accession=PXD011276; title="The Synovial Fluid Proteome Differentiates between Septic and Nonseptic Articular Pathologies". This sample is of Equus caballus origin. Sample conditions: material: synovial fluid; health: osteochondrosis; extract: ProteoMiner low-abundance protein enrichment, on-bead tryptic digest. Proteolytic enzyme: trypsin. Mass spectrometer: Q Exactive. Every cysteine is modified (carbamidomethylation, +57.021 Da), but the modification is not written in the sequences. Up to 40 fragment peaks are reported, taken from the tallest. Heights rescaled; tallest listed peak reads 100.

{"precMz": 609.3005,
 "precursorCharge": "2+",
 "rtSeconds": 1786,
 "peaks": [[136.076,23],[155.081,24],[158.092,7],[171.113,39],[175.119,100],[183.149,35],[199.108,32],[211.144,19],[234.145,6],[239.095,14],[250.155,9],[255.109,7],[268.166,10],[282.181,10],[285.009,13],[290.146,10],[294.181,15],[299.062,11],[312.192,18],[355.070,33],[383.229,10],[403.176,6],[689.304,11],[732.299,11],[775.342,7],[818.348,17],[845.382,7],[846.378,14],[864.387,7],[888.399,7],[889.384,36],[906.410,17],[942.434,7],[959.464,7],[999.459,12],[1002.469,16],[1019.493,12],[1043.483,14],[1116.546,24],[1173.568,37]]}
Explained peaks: y1 +R (175.119), y2 +D (290.146), y7 (906.410), y8 +L (1019.493), y9 +P (1116.546), b2 +TP (199.108), b3 +L (312.192), b4 +A (383.229), b9 (1043.483), y1-NH3 (158.092), y5-NH3 (689.304), y6-NH3 (818.348), y7-H2O (888.399), y7-NH3 (889.384), y8-NH3 (1002.469), b3-H2O (294.181), a2 (171.113), internal-PL-CO (183.149), internal-PL (211.144), internal-PLA (282.181), internal-MRD (403.176)
Candidates: {"TPLAEEMRDR": 0.99}
Modified residues: none | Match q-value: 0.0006 | Protein match: Apolipoprotein A-I (APOA1, A0A9L0RR06) | Position in protein: 150-159 | Species: Equus caballus | Observed mass: 1216.586 Da | Peptide ends: one end was not made by the enzyme